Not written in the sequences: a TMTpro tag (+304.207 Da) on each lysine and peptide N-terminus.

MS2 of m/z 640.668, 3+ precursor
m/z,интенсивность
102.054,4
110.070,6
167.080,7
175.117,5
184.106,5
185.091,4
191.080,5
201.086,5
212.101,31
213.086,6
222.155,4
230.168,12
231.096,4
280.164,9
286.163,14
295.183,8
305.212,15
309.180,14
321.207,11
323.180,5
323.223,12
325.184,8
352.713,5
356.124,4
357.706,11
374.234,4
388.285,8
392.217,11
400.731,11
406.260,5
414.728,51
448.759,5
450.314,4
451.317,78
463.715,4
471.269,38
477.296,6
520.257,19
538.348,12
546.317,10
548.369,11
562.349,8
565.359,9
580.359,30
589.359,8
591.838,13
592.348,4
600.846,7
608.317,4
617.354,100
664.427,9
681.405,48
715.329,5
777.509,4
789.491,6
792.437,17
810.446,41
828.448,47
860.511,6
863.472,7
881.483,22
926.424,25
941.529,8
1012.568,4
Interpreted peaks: 451.32 y1+, 580.36 y2+, 681.41 y3+, 810.45 y4+, 881.48 y5+, 406.26 b1+, 477.30 b2+, 715.33 b4+, 926.42 b6+, 562.35 y2-H2O+, 792.44 y4-H2O+, 863.47 y5-H2O+, 546.32 b3-H3PO4+, 617.35 b4-H3PO4+, 828.45 b6-H3PO4+, 941.53 b7-H3PO4+, 1012.57 b8-H3PO4+, 184.11 int. PN-CO, 201.09 int. AE, 212.10 int. PN, 213.09 int. ET-H2O, 231.10 int. ET, 325.18 int. PNL, 102.05 Imm-E, 305.21 whole tag
Assignment: TAS(+79.97)APNLAETEK 0.98
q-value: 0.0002

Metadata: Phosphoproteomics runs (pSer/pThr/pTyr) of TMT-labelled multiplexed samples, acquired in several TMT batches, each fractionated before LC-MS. Recorded for this sample: fraction: 7. Enzyme: trypsin. The technique used to fragment the peptides was HCD.